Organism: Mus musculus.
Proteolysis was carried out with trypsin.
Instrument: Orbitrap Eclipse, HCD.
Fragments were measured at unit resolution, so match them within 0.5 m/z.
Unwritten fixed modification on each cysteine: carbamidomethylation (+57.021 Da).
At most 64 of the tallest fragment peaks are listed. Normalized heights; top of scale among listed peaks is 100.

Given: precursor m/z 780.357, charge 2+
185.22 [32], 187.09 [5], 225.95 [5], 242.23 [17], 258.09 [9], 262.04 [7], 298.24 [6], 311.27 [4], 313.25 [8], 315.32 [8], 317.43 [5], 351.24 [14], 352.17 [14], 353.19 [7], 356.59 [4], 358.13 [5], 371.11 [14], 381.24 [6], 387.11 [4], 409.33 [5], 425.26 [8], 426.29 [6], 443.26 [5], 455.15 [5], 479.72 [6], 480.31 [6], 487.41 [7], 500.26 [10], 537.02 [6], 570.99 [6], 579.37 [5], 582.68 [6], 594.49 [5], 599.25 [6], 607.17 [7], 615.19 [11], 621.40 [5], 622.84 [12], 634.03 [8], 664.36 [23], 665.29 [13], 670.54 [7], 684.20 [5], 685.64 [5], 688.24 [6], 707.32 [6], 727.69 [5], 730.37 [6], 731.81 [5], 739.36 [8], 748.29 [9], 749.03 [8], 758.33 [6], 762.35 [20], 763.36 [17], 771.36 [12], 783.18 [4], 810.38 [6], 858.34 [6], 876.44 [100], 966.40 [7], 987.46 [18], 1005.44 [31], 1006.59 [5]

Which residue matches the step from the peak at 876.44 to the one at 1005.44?
The residue matching the gap of 129.00 is glutamate (E), residue mass 129.04.

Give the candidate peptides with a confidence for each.
* LALQEEPDGSEEDK [almost certain, 99%]

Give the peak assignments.
185.22 -> b2+, 298.24 -> b3+, 409.33 -> b4-NH3+, 622.84 -> y11-H2O++, 664.36 -> y6+, 665.29 -> y6+ 13C, 762.35 -> y7-NH3+, 771.36 -> parent-H2O++, 858.34 -> y8-H2O+, 876.44 -> y8+, 987.46 -> y9-H2O+, 1005.44 -> y9+, 1006.59 -> y9+ 13C